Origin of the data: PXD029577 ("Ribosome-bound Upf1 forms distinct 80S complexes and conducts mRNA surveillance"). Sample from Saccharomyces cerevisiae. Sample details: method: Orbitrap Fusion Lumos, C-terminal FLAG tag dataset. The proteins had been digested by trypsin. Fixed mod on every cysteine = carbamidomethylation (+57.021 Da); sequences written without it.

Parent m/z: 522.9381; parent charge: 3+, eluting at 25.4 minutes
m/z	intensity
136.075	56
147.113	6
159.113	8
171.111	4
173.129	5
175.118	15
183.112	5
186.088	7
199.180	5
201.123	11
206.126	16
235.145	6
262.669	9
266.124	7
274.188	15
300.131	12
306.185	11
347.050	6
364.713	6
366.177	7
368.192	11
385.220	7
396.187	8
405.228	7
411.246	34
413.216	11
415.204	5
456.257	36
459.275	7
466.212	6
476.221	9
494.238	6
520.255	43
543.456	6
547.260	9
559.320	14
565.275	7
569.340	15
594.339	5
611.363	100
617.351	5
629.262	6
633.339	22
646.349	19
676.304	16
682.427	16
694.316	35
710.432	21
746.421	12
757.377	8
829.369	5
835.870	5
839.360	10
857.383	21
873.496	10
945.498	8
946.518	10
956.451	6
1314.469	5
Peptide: EVHQAEYVSLHVR (0.99)
PTMs: none | Matched intensity: 53% | From protein: N-terminal acetyltransferase A complex catalytic subunit ARD1 (ARD1, P07347) | Position in protein: 143-155 | Precursor neutral mass: 1565.792 Da | Order taken from the database: E1-H3
Fragment assignments:
136.075 → immonium Y
175.118 → y1
201.123 → a2
206.126 → y3(2+)
262.669 → y4(2+)
266.124 → internal HQ
274.188 → y2
306.185 → y5(2+)
366.177 → b3
411.246 → y3
476.221 → b4-H2O
494.238 → b4
547.260 → b5-H2O
565.275 → b5
594.339 → y5-NH3
611.363 → y5
676.304 → b6-H2O
694.316 → b6
710.432 → y6
857.383 → b7
873.496 → y7
956.451 → b8